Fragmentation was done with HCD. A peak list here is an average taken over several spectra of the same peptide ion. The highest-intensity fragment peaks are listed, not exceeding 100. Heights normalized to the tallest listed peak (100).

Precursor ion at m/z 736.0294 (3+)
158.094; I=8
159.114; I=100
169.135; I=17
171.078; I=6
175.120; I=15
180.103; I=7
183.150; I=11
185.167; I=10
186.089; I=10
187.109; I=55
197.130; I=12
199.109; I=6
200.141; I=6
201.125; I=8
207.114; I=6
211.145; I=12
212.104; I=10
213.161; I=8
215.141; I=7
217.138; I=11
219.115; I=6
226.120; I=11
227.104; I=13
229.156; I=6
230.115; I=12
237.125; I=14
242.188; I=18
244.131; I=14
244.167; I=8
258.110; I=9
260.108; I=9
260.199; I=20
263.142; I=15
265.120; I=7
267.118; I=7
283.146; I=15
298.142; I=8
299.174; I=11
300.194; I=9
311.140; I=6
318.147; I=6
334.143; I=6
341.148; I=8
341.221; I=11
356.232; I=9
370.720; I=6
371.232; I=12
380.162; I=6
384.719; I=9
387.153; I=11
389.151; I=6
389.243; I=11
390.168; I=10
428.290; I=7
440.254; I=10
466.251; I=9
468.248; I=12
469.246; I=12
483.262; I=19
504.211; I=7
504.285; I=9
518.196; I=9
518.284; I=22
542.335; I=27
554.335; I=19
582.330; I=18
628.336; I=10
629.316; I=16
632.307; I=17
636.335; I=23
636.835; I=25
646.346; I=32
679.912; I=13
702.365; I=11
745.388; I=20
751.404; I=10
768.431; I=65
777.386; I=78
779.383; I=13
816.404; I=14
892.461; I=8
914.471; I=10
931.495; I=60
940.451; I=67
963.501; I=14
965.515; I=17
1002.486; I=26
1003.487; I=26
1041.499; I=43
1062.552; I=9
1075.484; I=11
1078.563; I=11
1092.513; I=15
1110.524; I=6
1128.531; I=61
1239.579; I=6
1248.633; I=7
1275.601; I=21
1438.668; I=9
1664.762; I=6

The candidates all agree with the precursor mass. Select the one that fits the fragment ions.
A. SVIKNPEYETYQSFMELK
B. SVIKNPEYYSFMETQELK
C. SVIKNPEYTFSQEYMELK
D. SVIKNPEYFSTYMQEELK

Option D.

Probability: 99%
Explained peaks: 159.114 a2 | 185.167 internal VI-CO | 187.109 b2 | 199.109 internal PE-CO | 212.104 internal NP | 213.161 internal VI | 227.104 internal PE | 230.115 internal QE-CO | 237.125 internal TY-CO | 242.188 y2-H2O | 258.110 internal QE | 260.108 internal MQ | 260.199 y2 | 265.120 internal TY | 283.146 internal YF-CO | 300.194 b3 | 311.140 internal YF | 341.148 internal NPE | 356.232 internal IKN | 371.232 y3-H2O | 384.719 b7 2+ | 387.153 internal QEE | 389.151 internal MQE | 389.243 y3 | 390.168 internal PEY | 428.290 b4 | 466.251 b8 2+ | 469.246 internal KNPE | 504.211 internal NPEY | 518.196 internal MQEE | 518.284 y4 | 542.335 b5 | 628.336 y5-H2O | 629.316 y5-NH3 | 646.346 y5 | 751.404 b7-NH3 | 768.431 b7 | 777.386 y6 | 914.471 b8-NH3 | 931.495 b8 | 940.451 y7 | 1041.499 y8 | 1078.563 b9 | 1110.524 y9-H2O | 1128.531 y9 | 1248.633 b11-H2O | 1275.601 y10 | 1438.668 y11 | 1664.762 y13